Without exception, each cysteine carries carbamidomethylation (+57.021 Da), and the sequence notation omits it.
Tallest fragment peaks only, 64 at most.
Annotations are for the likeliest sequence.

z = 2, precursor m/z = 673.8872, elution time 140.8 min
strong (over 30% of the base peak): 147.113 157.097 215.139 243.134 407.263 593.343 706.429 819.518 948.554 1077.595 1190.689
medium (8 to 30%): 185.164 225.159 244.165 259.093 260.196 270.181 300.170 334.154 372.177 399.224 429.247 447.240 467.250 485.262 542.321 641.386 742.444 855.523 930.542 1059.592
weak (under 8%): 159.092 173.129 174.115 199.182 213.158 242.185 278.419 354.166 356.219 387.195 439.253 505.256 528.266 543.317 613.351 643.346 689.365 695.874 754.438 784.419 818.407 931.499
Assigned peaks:
147.113,y1
260.196,y2
407.263,y3
593.343,y4
706.429,y5
819.518,y6
948.554,y7
1077.595,y8
1190.689,y9
157.097,b2
270.181,b3
399.224,b4
528.266,b5
754.438,b7
930.542,y7-H2O
1059.592,y8-H2O
242.185,a3
185.164,internal VL-CO
213.158,internal VL
215.139,internal LE-CO
243.134,internal LE
259.093,internal EE
300.170,internal LW
334.154,internal WF
354.166,internal LEE-H2O
356.219,internal ELL
372.177,internal LEE
447.240,internal LWF
485.262,internal LEEL
159.092,immonium W
Peptide: GVLEELLWFIK (very strong)
Molecular formula: C67H103N13O16
Theoretical neutral mass: 1345.7646 Da
Precursor mass error: -3.5 ppm
Measured neutral mass: 1345.760 Da
Residues whose order the peaks leave open: G1-V2

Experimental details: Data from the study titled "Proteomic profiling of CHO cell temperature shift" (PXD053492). Sample from Cricetulus griseus. Sample conditions: strain: CHO-K1 (monoclonal antibody producing); material: cells; medium: SFM-II; treatment: temperature shift to 31 °C. The proteins underwent trypsin digestion. Spectra were acquired by HCD fragmentation; the instrument was Orbitrap Eclipse.